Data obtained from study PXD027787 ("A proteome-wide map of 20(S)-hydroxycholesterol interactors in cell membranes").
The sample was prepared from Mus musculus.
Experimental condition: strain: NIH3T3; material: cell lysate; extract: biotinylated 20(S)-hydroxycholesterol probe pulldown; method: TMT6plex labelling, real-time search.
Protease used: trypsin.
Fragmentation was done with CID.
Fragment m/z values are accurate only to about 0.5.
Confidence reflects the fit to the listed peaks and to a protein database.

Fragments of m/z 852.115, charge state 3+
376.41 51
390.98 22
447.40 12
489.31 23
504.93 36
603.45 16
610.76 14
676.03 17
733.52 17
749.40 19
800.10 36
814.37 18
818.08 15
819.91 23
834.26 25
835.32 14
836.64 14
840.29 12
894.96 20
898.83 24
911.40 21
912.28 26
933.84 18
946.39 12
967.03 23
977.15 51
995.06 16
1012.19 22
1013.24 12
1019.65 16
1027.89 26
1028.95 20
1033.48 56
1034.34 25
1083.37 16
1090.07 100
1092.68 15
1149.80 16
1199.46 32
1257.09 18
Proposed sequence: [TMT6plex]-QM[Oxidation]VDMLVESSNNVEMILK[TMT6plex]
Estimated probability: 55%
Precursor neutral mass: 2553.323 Da
Explained peaks: y1 at 376.41 | y2 at 489.31 | y4 at 733.52 | b2 at 504.93 | b14^2 at 911.40 | b15^2 at 977.15 | b16^2 at 1033.48 | b17^2 at 1090.07 | y15-H2O^2 at 967.03 | b6-NH3 at 946.39